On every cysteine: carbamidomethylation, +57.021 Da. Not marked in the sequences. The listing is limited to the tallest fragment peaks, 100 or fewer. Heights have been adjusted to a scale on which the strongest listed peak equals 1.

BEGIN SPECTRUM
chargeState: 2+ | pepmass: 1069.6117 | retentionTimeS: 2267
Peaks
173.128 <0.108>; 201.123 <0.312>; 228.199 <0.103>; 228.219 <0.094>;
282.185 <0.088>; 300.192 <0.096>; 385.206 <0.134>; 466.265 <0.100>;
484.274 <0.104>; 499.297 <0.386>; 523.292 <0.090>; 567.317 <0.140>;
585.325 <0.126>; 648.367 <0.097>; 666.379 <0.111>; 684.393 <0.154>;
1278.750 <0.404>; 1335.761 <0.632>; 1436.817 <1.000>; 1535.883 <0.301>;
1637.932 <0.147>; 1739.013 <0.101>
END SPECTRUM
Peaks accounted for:
m/z 173.128: a2
m/z 201.123: b2
m/z 282.185: b3-H2O
m/z 300.192: b3
m/z 484.274: b5-H2O
m/z 499.297: y4
m/z 585.325: b6-H2O
m/z 684.393: b7-H2O
m/z 1278.750: y12
m/z 1335.761: y13
m/z 1436.817: y14
m/z 1535.883: y15
Interpretation: TVVTTTVTGPVVEVAGKPQVR
Reliability: 90%
Mods: none | Elemental formula: C94H164N26O30 | Theoretical neutral mass: 2137.2107 Da | Mass error: -0.9 ppm | Share of listed intensity explained: 77% | Bond coverage: 7 of 20 | Source protein: Cell division protein DipM (dipM, A0A0H3C9Q9) | Protein positions: 103-123 | Measured neutral mass: 2137.209 Da | Stretches of unproven order: T1-V2, P10-K17, P18-R21

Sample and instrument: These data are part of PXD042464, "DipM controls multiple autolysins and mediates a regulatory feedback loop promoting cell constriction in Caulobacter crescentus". In terms of species, the sample is from Caulobacter vibrioides. Conditions of this sample: strain: NA1000 derivative; material: cells; extract: anti-FLAG co-immunoprecipitation after formaldehyde crosslinking. Digestion of the proteins employed trypsin. Fragmentation was carried out by HCD, with Q Exactive Plus as the instrument.